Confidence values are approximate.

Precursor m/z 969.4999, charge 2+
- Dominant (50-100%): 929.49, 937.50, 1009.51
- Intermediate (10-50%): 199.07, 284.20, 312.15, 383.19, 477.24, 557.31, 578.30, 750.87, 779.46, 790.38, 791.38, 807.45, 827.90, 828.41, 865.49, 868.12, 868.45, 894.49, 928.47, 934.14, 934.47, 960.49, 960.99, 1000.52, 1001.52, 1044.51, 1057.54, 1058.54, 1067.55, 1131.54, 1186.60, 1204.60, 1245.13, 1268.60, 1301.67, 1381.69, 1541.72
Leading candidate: VALLC(+57.02)LHSDPQARPTM(+15.99)L
Confidence in the match: probable, 95%
Molecular formula: C83H140N24O25S2 | Error: -0.5 ppm | Share of listed intensity explained: 62% | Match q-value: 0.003 | Order not fixed by the main ion series: V1-L3, P10-R13, P14-L17
Annotation: y8 (929.49), precursor-64(2+) (937.50), b9 (1009.51), y11 (1268.60), y10 (1131.54), y8-64 (865.49), b3 (284.20), b7 (807.45), y11-64 (1204.60), precursor-17(2+) (960.99), y9 (1044.51), y13 (1541.72), y12 (1381.69), b5 (557.31), precursor-18(2+) (960.49), b8 (894.49), y10-64 (1067.55), y4 (477.24), y14(2+) isotope (828.41), a7 (779.46), y14(2+) (827.90)

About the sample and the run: Biological source: Arabidopsis thaliana. The study investigates how N-glycosylation of the plant receptor kinase MIK2 promotes recognition of SCOOP peptides and co-receptor BAK1 binding. MIK2-HA was immunopurified from transgenic Arabidopsis seedlings and its N-glycosylation sites were mapped by LC-MS/MS; a single run is provided. Sample details: material: seedlings, MIK2-HA gel band; genotype: 35S::MIK2-HA overexpression; time: 2 weeks; medium: 1/2 MS plates; extract: anti-HA immunoprecipitation, in-gel trypsin digest. Protease used: trypsin. Instrument and fragmentation method: Orbitrap Fusion Lumos, HCD.